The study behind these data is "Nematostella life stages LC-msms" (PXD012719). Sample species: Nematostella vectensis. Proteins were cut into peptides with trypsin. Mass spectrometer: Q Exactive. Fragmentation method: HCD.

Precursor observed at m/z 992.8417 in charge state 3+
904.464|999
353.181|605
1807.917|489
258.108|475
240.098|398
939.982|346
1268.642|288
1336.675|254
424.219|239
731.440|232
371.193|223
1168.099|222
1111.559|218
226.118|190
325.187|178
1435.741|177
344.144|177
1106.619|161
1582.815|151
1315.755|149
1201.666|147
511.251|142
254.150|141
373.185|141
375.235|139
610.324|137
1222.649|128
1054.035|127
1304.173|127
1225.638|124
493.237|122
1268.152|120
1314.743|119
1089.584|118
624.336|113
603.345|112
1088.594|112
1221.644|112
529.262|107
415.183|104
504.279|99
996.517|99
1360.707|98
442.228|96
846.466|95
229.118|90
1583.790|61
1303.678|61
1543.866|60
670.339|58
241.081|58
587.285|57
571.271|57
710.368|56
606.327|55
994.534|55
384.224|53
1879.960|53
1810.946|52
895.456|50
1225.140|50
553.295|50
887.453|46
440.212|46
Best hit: EQLASLLDDLAPQFVDDLFDKVESIR
Probability correct: 99%
Modifications: none | Theoretical neutral mass: 2975.5128 Da | Precursor mass error: -3.2 ppm | Cleavages seen: 20 of 25 | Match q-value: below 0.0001 | Protein match: U4/U6 small nuclear ribonucleoprotein Prp3 (NEMVEDRAFT_v1g235197, A7SAL9) | Precursor neutral mass: 2975.503 Da
Fragment annotation: 375.235 -> y3, 504.279 -> y4, 603.345 -> y5, 731.440 -> y6, 846.466 -> y7, 1106.619 -> y9, 1221.644 -> y10, 1336.675 -> y11, 1435.741 -> y12, 1582.815 -> y13, 1807.917 -> y15, 904.464 -> y15^2+, 939.982 -> y16^2+, 996.517 -> y17^2+, 1054.035 -> y18^2+, 1111.559 -> y19^2+, 1168.099 -> y20^2+, 1268.152 -> y22^2+, 1303.678 -> y23^2+, 258.108 -> b2, 371.193 -> b3, 442.228 -> b4, 529.262 -> b5, 1089.584 -> y9-NH3, 895.456 -> y15-H2O^2+, 240.098 -> b2-H2O, 241.081 -> b2-NH3, 353.181 -> b3-H2O, 424.219 -> b4-H2O, 511.251 -> b5-H2O, 624.336 -> b6-H2O, 226.118 -> int PQ, 229.118 -> int LD, 344.144 -> int LDD, 373.185 -> int PQF, 415.183 -> int DDLA, 587.285 -> int PQFVD, 1222.649 -> y10 iso1, 1304.173 -> y23^2+ iso1